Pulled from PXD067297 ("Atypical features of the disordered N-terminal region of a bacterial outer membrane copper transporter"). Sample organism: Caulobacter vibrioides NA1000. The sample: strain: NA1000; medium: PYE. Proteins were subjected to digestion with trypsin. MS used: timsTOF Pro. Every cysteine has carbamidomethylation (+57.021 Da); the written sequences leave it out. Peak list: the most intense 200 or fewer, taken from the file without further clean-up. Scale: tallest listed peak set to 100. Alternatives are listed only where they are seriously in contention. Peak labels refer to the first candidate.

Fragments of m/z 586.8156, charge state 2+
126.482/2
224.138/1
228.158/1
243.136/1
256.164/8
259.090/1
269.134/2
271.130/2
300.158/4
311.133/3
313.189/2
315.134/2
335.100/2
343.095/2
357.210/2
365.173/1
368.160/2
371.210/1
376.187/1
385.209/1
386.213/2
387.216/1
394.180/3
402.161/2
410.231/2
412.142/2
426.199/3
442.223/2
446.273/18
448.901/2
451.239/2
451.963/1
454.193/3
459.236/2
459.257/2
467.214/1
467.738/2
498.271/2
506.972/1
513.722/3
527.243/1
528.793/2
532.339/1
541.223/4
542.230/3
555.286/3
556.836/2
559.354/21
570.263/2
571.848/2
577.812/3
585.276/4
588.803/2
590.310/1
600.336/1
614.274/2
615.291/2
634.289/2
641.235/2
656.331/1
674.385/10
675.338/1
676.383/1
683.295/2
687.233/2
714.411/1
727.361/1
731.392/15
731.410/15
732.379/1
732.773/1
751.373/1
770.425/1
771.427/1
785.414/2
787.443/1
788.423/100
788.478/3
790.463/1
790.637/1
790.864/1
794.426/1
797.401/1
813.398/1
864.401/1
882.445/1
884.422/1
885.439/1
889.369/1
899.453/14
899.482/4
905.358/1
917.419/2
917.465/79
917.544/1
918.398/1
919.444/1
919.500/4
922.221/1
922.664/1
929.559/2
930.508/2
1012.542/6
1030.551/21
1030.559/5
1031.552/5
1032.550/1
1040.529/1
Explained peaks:
b3: 256.164
a4: 357.210
b4: 385.209
b5: 442.223
y4: 446.273
y9++: 459.236
y5: 559.354
precursor-H2O++: 577.812
b7: 614.274
y6: 674.385
b8: 727.361
y7: 731.410
y8-H2O: 770.425
y8-H2O isotope: 771.427
y8: 788.423
y9-H2O: 899.453
y9: 917.465
y10-H2O: 1012.542
y10: 1030.551
y10 isotope: 1031.552
y10 2nd isotope: 1032.550
Peptide candidates: {"AALEGGDLSLAR": "high, 99%"}
Molecular formula: C49H85N15O18
Monoisotopic mass: 1171.6197 Da
Bond coverage: 7 of 11
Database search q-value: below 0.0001
From protein: Uncharacterized protein (CCNA_03899, A0A0H3IFM4)
Precursor neutral mass: 1171.617 Da
Order not shown by the fragments: S9-R12